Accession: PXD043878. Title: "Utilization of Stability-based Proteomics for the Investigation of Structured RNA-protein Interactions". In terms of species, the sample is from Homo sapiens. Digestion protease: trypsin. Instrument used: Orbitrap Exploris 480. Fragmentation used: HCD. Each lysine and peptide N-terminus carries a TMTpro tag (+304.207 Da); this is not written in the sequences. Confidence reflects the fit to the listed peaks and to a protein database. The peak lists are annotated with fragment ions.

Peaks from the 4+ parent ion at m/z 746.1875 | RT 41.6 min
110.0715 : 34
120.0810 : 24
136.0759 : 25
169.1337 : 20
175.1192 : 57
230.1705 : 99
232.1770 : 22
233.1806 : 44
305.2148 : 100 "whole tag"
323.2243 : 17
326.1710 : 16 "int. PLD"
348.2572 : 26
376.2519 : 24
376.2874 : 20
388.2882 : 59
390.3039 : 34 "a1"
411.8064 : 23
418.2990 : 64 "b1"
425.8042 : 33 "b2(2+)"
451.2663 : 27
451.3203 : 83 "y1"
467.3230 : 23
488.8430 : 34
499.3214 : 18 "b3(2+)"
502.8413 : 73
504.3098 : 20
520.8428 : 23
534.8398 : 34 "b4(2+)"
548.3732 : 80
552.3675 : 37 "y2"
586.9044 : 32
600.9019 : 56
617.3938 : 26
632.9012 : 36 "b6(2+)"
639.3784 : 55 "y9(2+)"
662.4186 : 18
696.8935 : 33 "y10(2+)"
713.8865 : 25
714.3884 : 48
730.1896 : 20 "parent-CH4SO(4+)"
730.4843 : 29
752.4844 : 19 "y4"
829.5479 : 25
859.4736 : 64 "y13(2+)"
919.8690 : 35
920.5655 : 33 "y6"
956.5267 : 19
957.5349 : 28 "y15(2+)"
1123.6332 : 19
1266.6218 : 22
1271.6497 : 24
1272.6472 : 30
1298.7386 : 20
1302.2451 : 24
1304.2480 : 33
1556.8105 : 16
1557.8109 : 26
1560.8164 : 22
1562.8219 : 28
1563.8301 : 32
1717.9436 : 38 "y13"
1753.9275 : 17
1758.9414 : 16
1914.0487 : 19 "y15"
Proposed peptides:
* LKM[Oxidation]APVPLDDSNRPASLTK (0.99)
Formula: C113[13C]21H228N28[15N]6O38S; Calculated mass: 2980.7201 Da; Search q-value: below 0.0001; Source protein: Bcl-2-associated transcription factor 1 (BCLAF1, Q9NYF8); Organism: Homo sapiens; Residues whose order the peaks leave open: P5-V6, P7-D9, S11-R13, P14-A15, S16-L17